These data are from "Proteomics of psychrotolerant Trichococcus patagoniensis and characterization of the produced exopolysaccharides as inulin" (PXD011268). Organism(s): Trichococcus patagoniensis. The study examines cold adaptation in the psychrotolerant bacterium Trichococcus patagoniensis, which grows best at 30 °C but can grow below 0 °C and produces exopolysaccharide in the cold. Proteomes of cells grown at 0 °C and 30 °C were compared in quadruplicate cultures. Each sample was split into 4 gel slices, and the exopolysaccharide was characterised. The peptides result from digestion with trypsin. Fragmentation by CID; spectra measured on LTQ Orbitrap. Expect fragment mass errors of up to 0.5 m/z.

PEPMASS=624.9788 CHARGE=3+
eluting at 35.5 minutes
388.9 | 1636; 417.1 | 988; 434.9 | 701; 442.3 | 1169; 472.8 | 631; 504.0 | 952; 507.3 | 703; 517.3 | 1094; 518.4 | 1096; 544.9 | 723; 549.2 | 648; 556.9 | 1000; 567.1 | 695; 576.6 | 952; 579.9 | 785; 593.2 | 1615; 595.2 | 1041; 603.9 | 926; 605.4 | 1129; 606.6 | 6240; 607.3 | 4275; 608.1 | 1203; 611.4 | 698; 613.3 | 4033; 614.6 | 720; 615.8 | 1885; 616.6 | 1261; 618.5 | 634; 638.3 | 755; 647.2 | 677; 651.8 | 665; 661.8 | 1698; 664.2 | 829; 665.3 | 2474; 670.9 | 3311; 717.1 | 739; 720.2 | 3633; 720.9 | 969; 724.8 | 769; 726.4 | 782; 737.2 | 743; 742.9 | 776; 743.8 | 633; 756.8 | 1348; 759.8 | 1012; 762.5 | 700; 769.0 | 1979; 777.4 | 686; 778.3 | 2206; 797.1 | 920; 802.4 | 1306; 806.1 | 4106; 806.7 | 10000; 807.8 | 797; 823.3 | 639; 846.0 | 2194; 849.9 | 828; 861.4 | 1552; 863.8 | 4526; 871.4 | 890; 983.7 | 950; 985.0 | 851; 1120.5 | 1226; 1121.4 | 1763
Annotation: {"y4 or b4-NH3": 417.1, "y5": 518.4, "y10++": 556.9, "y11++": 606.6, "y6": 665.3, "y12++": 670.9, "y13++ or b13-H2O++": 720.2, "b14++ or y14++": 778.3, "y15++": 806.7, "b16++ or y16++": 863.8}
Proposed sequence: FNGDVEVKDGFFTVNGK
How sure: secure
Other contenders: none
PTMs: none; Elemental formula: C85H125N21O27; Calculated monoisotopic mass: 1871.9054 Da; Precursor error: +4.9 ppm; Intensity explained: 36%; Bond coverage: 6 of 16; Protein match: Glyceraldehyde-3-phosphate dehydrogenase (C8U37_105161, A0A2T5IN64); Measured neutral mass: 1871.915 Da; Order taken from the database: F1-N2, G3-V5, K8-F11, T13-K17